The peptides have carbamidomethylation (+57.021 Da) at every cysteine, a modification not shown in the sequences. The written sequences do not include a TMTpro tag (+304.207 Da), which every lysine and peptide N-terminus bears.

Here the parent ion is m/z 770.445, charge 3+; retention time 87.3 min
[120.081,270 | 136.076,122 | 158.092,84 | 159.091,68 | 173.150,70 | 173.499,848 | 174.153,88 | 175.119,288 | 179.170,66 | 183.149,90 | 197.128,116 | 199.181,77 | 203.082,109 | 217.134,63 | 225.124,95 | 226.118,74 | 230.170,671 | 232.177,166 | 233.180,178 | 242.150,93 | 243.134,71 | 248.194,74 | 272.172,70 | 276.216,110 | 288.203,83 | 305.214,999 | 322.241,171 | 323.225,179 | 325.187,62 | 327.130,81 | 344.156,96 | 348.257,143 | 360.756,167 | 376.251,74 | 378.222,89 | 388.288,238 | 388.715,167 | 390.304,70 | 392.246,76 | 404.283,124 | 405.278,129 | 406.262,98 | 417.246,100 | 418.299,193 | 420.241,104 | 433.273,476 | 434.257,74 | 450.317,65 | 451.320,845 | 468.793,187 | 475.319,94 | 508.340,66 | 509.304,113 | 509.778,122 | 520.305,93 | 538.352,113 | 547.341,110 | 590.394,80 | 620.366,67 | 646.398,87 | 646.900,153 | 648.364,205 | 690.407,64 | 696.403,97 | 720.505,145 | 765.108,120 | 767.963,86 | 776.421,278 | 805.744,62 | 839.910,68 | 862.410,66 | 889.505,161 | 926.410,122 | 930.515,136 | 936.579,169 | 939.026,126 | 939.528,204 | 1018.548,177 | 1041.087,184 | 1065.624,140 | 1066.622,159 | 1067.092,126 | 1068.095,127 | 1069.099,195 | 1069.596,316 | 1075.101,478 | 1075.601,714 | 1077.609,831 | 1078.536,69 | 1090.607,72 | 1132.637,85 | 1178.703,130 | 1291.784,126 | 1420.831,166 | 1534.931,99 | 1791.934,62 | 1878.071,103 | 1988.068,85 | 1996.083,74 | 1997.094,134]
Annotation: 451.320 = y1+, 720.505 = y3+, 360.756 = y3++, 936.579 = y5+, 468.793 = y5++, 1065.624 = y6+, 1178.703 = y7+, 1291.784 = y8+, 646.398 = y8++, 1420.831 = y9+, 433.273 = b1+, 520.305 = b2+, 648.364 = b3+, 776.421 = b4+, 889.505 = b5+, 1018.548 = b6+, 590.394 = y2-NH3+, 930.515 = y13-NH3++, 405.278 = a1+, 620.366 = a3+, 344.156 = int. SQQ, 305.214 = intact tag, 1066.622 = y6+ M+1
Candidate peptides:
  QSQQLELLESELRK | 99%
PTMs: only the fixed ones
Cleavages seen: 11 of 13
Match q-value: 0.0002
Protein match: Plexin C1 (Plxnc1, A0A8I5ZKT8)
Protein positions: 1168-1181
Protein's organism: Rattus norvegicus
Precursor neutral mass: 2308.313 Da
Order not shown by the fragments: S10-E11, L12-R13

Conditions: The material is from Rattus norvegicus. Experimental condition: material: whole brain. Proteolytic enzyme: trypsin. Measured on Orbitrap Fusion (HCD).